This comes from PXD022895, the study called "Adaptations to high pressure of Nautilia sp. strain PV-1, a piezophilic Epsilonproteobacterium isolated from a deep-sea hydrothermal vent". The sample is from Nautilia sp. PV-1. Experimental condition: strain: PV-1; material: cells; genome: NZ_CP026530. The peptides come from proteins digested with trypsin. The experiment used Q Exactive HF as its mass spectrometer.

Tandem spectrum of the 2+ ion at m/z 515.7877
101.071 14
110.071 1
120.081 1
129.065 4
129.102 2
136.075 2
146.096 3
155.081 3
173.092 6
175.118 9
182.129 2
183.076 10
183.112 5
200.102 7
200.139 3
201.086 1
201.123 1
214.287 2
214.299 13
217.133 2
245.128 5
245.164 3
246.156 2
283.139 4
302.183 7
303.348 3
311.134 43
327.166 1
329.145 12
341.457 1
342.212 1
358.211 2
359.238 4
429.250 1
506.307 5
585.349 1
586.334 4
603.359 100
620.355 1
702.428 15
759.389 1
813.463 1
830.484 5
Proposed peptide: EAQVPFLAR (prob. 99%)
PTMs: none
Calculated monoisotopic mass: 1029.5607 Da
Precursor mass error: +0.1 ppm
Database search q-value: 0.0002
Source protein: Competence/damage-inducible domain protein (NAMH_0150, B9L7H9)
Stretches of unproven order: E1-A2
Peak annotations: {"y5": 603.36, "b3-H2O": 311.13, "y6": 702.43, "imm. Q": 101.07, "b3": 329.15, "b2-H2O": 183.08, "y1": 175.12, "y5 2+": 302.18, "int AQ": 200.10, "a2": 173.09, "y7": 830.48, "int PF": 245.13, "y4": 506.31, "y5-NH3": 586.33, "y3": 359.24, "int PFL": 358.21, "int PF-CO": 217.13, "y2": 246.16, "b2": 201.09, "imm. F": 120.08, "y3-NH3": 342.21, "y7-NH3": 813.46, "int PFLA": 429.25}